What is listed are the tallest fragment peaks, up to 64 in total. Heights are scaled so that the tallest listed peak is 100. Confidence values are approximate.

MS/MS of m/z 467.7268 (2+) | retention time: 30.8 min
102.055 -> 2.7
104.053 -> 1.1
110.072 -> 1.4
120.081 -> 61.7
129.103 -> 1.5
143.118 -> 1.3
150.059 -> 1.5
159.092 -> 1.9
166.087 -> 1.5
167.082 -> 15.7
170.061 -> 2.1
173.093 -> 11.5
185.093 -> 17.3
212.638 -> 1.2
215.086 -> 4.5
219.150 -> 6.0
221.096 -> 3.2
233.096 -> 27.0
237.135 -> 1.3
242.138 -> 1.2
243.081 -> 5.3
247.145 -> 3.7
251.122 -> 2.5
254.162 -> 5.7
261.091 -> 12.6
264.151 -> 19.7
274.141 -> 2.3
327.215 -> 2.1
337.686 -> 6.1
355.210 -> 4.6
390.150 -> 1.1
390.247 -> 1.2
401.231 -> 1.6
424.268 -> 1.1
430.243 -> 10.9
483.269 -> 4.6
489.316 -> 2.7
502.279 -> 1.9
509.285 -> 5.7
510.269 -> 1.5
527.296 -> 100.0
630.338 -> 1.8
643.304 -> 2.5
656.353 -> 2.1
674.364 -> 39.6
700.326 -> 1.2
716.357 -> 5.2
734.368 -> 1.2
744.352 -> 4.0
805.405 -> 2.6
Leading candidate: EMFPRTPG, confident, 99%
Molecular formula: C41H63N11O12S; Precursor mass error: +1.3 ppm; Backbone bonds with an ion: 6 of 7; Protein match: Ceruloplasmin (CP, P00450); Precursor neutral mass: 933.439 Da; Termini: one end was not made by the enzyme
Fragment ions:
102.06  a1
104.05  imm. M
120.08  imm. F
173.09  y2
233.10  a2
243.08  b2-H2O
254.16  int. PR
261.09  b2
264.15  y5++
274.14  y3
337.69  y6++
355.21  int. PRT
390.15  b3-H2O
401.23  int. FPR
430.24  y4
502.28  int. FPRT
509.29  y5-H2O
510.27  y5-NH3
527.30  y5
643.30  b5-H2O
656.35  y6-H2O
674.36  y6
744.35  b6-H2O
805.41  y7

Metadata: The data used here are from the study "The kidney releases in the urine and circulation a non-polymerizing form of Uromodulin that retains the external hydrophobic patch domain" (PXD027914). The sample analysed here came from Homo sapiens. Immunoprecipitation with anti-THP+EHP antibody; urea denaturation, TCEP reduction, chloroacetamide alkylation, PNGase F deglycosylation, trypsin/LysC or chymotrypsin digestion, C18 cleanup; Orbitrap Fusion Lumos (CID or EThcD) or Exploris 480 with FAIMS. Conditions of this sample: method: Orbitrap Fusion Lumos, chymotrypsin digest, EThcD. Peptides were produced with chymotrypsin as the protease. Method used for fragmentation: HCD.